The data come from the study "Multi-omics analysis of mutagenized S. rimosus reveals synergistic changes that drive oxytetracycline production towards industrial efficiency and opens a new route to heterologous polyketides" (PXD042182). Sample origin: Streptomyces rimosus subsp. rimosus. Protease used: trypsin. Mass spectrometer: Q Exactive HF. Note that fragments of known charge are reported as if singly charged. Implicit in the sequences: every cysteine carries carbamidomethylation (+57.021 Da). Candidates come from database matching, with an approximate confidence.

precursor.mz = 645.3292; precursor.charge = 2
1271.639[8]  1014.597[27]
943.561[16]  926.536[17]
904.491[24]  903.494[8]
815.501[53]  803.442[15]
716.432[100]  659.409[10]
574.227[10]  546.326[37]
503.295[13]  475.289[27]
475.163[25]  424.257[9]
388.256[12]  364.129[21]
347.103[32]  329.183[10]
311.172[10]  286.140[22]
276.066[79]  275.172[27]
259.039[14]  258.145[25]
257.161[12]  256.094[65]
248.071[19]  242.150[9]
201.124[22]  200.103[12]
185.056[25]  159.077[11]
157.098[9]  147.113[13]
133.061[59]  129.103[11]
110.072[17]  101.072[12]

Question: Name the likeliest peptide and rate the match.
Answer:
1) DCAQVGIASIQK: almost certain, 99%

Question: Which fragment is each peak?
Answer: 101.072 is Imm-Q | 129.103 is y1-H2O | 147.113 is y1 | 157.098 is int. VG | 159.077 is int. AS | 200.103 is int. AQ | 201.124 is int. SI | 242.150 is int. IQ | 248.071 is a2 | 257.161 is y2-H2O | 258.145 is y2-NH3 | 275.172 is y2 | 276.066 is b2 | 311.172 is int. SIQ-H2O | 329.183 is int. SIQ | 347.103 is b3 | 388.256 is y3 | 475.163 is b4 | 475.289 is y4 | 546.326 is y5 | 574.227 is b5 | 659.409 is y6 | 716.432 is y7 | 815.501 is y8 | 926.536 is y9-NH3 | 943.561 is y9 | 1014.597 is y10

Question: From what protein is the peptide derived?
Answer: Bifunctional protein FolD (folD, A0ABY3YZT5), residues 56 to 67.

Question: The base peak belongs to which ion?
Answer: The annotation at m/z 716.432 is y7, which stands for the last 7 residues (GIASIQK), charge 1+.

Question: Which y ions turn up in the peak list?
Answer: y1, y2, y3, y4, y5, y6, y7, y8, y9 and y10.